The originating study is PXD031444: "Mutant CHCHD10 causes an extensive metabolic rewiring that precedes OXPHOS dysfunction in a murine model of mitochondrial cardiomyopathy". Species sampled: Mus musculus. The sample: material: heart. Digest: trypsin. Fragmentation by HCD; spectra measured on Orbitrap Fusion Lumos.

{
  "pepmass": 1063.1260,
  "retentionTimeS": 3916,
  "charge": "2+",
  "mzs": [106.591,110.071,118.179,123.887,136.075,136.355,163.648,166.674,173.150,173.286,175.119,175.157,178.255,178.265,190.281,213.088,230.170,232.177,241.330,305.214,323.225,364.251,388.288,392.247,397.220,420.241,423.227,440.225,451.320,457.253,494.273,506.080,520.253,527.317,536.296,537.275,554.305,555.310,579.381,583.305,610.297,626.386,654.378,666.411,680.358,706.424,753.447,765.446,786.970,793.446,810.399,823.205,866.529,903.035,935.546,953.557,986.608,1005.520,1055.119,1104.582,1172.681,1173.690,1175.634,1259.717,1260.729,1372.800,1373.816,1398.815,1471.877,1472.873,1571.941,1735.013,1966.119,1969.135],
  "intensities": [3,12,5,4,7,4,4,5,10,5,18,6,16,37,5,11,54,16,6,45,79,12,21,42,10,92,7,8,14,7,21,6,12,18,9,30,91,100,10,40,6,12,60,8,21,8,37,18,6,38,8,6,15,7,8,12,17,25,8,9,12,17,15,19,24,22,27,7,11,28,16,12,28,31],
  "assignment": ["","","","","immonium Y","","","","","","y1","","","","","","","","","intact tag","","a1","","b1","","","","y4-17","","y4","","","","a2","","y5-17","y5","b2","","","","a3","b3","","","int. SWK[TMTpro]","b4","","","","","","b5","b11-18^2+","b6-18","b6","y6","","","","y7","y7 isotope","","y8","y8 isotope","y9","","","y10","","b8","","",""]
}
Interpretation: [TMTpro]-SYVVLSWK[TMTpro]PPGQR 0.99
Chemical formula: C87[13C]14H159N21[15N]4O24
Calculated monoisotopic mass: 2124.2341 Da
Error: +1.6 ppm
Bonds covered: 10 of 12
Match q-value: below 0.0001
Protein match: Myomesin-1 (Myom1, Q62234)
Protein positions: 632-644
Order taken from the database: P10-Q12